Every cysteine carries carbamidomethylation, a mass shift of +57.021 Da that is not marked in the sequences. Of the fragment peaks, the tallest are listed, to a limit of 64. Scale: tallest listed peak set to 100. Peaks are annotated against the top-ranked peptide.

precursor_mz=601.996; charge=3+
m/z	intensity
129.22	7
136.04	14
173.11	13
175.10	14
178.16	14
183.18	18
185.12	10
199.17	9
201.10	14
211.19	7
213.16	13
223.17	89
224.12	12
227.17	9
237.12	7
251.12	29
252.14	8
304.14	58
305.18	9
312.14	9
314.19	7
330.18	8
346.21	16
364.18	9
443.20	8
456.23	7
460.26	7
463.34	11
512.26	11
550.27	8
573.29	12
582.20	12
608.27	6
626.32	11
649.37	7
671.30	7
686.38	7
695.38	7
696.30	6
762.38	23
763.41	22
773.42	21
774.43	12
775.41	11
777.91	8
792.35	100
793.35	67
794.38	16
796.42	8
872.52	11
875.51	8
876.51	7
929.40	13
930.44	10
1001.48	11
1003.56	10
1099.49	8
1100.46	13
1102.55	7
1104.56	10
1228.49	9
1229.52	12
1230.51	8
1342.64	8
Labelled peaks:
| m/z | ion |
|---|---|
| 792.35 | y6 |
| 223.17 | a2 |
| 304.14 | y2 |
| 251.12 | b2 |
| 762.38 | b7 |
| 346.21 | b3-H2O |
| 136.04 | imm. Y |
| 175.10 | y1 |
| 929.40 | y7 |
| 582.20 | y4 |
| 463.34 | b4 |
| 930.44 | y7 iso1 |
| 1228.49 | y10 |
| 364.18 | b3 |
| 875.51 | b8 |
| 1099.49 | y9 |
| 777.91 | y13++ |
| 550.27 | y9++ |
| 671.30 | y11++ |
| 695.38 | y5 |
| 456.23 | y7-H2O++ |
Sequences that fit: {"HIIVIEGLHPLYDER": 0.99}
Chemical formula: C83H130N22O23; Explained intensity: 48%; Bond coverage: 12 of 14; Source protein: phosphoribulokinase (Tery_3654, Q10YF7); Location: 105-119; Organism: Trichodesmium erythraeum

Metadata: The biological source of the sample is Trichodesmium erythraeum IMS101. Sample conditions: strain: IMS101. The protein sample was treated with trypsin for digestion. Measured on Orbitrap Fusion. MS2 resolution: low (0.5 m/z tolerance).